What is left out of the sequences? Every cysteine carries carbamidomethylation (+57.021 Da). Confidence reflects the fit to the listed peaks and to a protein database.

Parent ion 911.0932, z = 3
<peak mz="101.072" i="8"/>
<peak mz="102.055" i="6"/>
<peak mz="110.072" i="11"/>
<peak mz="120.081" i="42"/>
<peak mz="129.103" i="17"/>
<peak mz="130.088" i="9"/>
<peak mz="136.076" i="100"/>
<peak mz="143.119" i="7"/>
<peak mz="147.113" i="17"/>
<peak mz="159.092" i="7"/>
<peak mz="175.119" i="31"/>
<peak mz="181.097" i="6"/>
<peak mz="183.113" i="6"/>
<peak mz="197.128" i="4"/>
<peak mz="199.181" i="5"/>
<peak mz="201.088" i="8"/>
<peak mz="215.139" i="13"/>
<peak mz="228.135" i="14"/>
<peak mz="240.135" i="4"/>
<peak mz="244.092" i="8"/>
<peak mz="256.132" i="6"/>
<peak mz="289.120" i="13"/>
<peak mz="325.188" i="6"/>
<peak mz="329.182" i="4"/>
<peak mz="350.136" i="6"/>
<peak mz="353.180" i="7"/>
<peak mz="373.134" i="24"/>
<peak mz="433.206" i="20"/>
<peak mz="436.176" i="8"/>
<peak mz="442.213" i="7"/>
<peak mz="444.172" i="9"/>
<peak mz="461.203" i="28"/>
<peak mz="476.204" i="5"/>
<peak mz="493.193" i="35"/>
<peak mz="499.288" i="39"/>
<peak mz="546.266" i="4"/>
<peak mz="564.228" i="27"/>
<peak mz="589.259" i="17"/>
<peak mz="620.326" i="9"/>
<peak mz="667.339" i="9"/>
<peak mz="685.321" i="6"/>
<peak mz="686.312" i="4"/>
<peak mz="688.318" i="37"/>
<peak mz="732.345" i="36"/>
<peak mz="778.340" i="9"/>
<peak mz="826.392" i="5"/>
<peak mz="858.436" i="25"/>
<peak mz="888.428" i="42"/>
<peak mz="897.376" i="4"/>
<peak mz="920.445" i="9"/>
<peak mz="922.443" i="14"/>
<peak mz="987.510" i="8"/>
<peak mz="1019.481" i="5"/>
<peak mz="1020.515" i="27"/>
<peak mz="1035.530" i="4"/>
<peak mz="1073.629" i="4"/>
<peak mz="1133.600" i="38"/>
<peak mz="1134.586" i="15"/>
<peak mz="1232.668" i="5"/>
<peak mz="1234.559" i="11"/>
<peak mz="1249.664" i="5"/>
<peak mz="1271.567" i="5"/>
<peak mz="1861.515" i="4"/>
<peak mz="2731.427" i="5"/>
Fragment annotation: y1 175.119, y4 546.266, y5 732.345, y7 888.428, y8 987.510, y10 1234.559, b3 436.176, b4 493.193, b5 564.228, y18-NH3(2+) 1019.481, b2-H2O 289.120, int. YEG 350.136, imm. Q 101.072, imm. E 102.055, imm. Y 136.076, imm. W 159.092
Best match: [+42.0106]-TYEGAIGIDLGTTYSCVGVWQNER, probability 90%
Chemical formula: C119H179N31O41S
Calculated monoisotopic mass: 2730.2595 Da
Matched intensity: 37%
Backbone bonds with an ion: 9 of 23
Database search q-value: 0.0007
Order taken from the database: T1-E3, I6-Y14, S15-C16, G18-V19, Q21-E23

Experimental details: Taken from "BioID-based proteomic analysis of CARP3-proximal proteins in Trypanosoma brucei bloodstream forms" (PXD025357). Source organism: Trypanosoma brucei. Conditions of this sample: material: cells; time: bloodstream form. Protease for the digest: trypsin. Measured on Q Exactive. Fragment peaks have been charge-reduced to 1+ wherever their charge could be determined.